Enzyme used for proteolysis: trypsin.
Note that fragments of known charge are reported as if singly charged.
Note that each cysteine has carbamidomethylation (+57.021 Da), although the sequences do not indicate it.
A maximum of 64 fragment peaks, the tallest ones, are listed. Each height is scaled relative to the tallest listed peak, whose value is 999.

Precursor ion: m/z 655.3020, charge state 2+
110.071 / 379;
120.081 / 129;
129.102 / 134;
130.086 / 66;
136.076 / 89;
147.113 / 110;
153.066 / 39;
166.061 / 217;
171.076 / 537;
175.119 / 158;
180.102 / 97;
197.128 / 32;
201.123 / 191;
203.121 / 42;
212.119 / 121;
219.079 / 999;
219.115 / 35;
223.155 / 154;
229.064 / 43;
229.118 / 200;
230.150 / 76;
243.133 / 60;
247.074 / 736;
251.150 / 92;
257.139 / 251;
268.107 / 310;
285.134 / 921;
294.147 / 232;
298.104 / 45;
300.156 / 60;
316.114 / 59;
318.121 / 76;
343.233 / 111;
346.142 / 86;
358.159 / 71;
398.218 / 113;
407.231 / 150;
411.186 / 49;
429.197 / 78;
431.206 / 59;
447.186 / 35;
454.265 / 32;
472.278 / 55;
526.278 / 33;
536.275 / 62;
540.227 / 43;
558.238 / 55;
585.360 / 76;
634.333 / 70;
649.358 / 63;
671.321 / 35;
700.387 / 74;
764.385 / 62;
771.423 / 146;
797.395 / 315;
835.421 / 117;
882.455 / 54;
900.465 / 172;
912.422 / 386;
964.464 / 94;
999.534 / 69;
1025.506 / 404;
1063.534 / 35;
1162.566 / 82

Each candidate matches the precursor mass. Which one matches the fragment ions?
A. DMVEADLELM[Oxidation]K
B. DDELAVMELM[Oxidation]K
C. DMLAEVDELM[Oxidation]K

(A)
For the b and y ions, the match counts are 11 for A, 4 for B and 6 for C.

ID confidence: 99%
Fragment assignments:
y1-H2O 129.102
y1-NH3 130.086
y1 147.113
a2 219.079
b2-H2O 229.064
y2-CH4SO 230.150
b2 247.074
y2 294.147
internal EAD-H2O 298.104
internal VEA 300.156
internal EAD 316.114
y3-CH4SO 343.233
b3 346.142
internal DLE 358.159
y3 407.231
internal EADL 429.197
y4-CH4SO 472.278
y4 536.275
y5-CH4SO 585.360
y5 649.358
y6-CH4SO 700.387
y6 764.385
y7-CH4SO 771.423
y7 835.421
y8-CH4SO 900.465
y8 964.464
y9-CH4SO 999.534
y9 1063.534